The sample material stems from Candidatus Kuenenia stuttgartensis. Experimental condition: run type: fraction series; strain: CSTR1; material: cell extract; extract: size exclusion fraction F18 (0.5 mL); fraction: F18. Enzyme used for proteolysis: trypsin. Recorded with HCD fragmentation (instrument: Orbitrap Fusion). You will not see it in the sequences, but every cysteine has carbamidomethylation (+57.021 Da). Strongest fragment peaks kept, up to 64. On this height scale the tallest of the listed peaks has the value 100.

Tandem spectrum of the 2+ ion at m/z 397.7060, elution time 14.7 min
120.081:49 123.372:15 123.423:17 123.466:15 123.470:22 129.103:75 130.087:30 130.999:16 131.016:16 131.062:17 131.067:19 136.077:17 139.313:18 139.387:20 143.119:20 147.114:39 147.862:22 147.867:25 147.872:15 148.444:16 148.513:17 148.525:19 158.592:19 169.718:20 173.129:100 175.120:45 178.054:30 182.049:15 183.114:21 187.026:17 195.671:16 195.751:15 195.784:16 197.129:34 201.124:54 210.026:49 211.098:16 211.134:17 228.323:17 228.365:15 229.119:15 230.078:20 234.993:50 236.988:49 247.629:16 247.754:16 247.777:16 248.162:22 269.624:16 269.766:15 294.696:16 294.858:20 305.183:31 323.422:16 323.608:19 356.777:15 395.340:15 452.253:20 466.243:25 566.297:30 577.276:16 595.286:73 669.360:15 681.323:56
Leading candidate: LDNFGTK
How sure: 99%
Next best: none
Mods: none | Molecular formula: C35H55N9O12 | Share of listed intensity explained: 26% | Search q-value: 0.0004 | Precursor neutral mass: 793.397 Da
Ions assigned:
147.114 y1
248.162 y2
305.183 y3
452.253 y4
566.297 y5
681.323 y6
229.119 b2
129.103 y1-18
130.087 y1-17
201.124 a2
120.081 imm. F